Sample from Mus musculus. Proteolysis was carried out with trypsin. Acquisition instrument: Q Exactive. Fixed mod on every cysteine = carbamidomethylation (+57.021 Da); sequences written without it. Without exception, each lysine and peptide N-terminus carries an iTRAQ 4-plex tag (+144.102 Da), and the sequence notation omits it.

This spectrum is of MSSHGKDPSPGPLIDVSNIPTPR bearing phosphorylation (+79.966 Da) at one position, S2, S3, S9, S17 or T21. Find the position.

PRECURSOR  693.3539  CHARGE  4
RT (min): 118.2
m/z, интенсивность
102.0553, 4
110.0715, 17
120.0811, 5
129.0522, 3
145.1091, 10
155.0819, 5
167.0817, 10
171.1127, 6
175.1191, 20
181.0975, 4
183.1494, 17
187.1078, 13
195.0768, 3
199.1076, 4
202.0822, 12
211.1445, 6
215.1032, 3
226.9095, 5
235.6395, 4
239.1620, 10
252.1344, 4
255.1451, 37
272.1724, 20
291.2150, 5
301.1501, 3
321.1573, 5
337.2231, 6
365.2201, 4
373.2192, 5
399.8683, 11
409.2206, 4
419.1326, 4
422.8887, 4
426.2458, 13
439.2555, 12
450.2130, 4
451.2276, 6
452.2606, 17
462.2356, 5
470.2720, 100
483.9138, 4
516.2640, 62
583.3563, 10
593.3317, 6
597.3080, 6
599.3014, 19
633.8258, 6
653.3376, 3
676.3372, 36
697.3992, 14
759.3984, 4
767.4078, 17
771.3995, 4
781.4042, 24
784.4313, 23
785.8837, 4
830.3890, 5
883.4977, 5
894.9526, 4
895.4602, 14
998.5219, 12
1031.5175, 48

There is a fit between b3 at 450.2130, b7++ at 516.2640 and b7 at 1031.5175 and S9, and none between b3 at 450.2130, b7++ at 516.2640 and b7 at 1031.5175 and S3. ion(s): b3 at 450.2130, b7++ at 516.2640 and b7 at 1031.5175 | fits: S9 | does not fit: S2. Ion(s) y7 at 784.4313, y8 at 883.4977 and y9 at 998.5219: match for S9, no match for S17. Modification site S9, peptide MSSHGKDPS(ph)PGPLIDVSNIPTPR.

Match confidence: very high, 99%
Fragment annotation: 110.0715 immonium H, 145.1091 cleaved tag, 155.0819 internal-PG, 171.1127 internal-PT-CO, 175.1191 y1, 181.0975 internal-PT-H2O, 183.1494 internal-PL-CO, 187.1078 internal-VS, 199.1076 internal-PT, 202.0822 internal-SN, 211.1445 internal-PL, 215.1032 internal-DV, 235.6395 y4++, 252.1344 internal-PGP, 255.1451 y2-NH3, 272.1724 y2, 301.1501 internal-VSN, 365.2201 internal-PGPL, 373.2192 y3, 419.1326 internal-PS(ph)PG, 439.2555 internal-PLID, 450.2130 b3, 452.2606 y4-H2O, 470.2720 y4, 516.2640 b7++, 583.3563 y5, 593.3317 internal-PGPLID, 599.3014 b9-H3PO4++, 676.3372 b11-H3PO4++, 697.3992 y6, 767.4078 y7-NH3, 781.4042 b13-H3PO4++, 784.4313 y7, 830.3890 b13++, 883.4977 y8, 895.4602 b15-H3PO4++, 998.5219 y9, 1031.5175 b7